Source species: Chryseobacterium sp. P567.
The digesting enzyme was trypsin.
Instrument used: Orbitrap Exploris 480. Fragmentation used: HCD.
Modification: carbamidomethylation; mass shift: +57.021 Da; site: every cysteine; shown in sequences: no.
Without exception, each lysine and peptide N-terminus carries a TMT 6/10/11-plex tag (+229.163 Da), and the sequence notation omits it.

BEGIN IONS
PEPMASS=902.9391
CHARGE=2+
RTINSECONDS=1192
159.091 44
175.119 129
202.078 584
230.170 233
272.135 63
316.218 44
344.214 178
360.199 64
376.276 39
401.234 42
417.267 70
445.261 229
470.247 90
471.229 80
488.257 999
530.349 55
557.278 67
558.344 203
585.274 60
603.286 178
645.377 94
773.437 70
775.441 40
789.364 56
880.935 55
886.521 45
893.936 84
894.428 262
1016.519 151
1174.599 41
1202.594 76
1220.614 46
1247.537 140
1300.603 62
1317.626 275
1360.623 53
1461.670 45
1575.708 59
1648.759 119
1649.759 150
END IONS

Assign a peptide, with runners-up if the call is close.
NTISQENWN[+0.9840]QANR (prob. 0.99)

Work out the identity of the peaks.
175.119: y1
360.199: y3
488.257: y4
603.286: y5
789.364: y6
1247.537: y10
1360.623: y11
1461.670: y12
344.214: b1
445.261: b2
558.344: b3
645.377: b4
773.437: b5
1016.519: b7
1202.594: b8
1317.626: b9
272.135: y2-NH3
470.247: y4-H2O
471.229: y4-NH3
1300.603: b9-NH3
316.218: a1
417.267: a2
530.349: a3
1174.599: a8
893.936: precursor-H2O(2+)
894.428: precursor-NH3(2+)
159.091: imm W
230.170: tag ion

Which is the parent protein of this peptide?
IucA/IucC family siderophore biosynthesis protein (EU348_10535, A0A411DMM2, Chryseobacterium indologenes), residues 7 to 19.